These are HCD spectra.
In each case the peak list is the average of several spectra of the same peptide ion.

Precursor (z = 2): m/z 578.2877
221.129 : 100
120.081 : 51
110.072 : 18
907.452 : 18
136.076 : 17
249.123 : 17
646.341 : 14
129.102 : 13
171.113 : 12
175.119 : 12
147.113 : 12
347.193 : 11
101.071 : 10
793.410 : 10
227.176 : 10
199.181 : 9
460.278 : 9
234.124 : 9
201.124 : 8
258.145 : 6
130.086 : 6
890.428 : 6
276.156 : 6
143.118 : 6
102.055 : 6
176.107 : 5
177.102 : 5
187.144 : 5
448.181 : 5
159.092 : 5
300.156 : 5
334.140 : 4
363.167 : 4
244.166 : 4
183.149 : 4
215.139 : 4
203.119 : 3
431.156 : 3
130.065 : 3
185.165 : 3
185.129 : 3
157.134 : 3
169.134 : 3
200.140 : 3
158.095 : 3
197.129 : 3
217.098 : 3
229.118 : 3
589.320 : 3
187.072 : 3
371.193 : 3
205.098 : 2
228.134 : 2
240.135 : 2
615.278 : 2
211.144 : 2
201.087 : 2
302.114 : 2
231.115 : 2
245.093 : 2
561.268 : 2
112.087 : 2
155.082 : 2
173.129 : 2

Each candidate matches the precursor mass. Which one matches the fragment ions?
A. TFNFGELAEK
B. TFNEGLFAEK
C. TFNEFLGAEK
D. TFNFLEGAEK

Selected: A, TFNFGELAEK.

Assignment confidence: 0.99
Peak assignments: 102.06 [E immonium], 120.08 [F immonium], 129.10 [y1-H2O], 130.09 [y1-NH3], 147.11 [y1], 157.13 [int LA-CO], 177.10 [int FG-CO], 185.13 [int LA], 187.07 [int GE], 201.09 [int AE], 205.10 [int FG], 221.13 [a2], 231.12 [b2-H2O], 249.12 [b2], 258.15 [y2-H2O], 276.16 [y2], 300.16 [int GEL], 334.14 [int FGE], 347.19 [y3], 363.17 [b3], 371.19 [int GELA], 448.18 [int NFGE], 460.28 [y4], 589.32 [y5], 646.34 [y6], 793.41 [y7], 890.43 [y8-NH3], 907.45 [y8]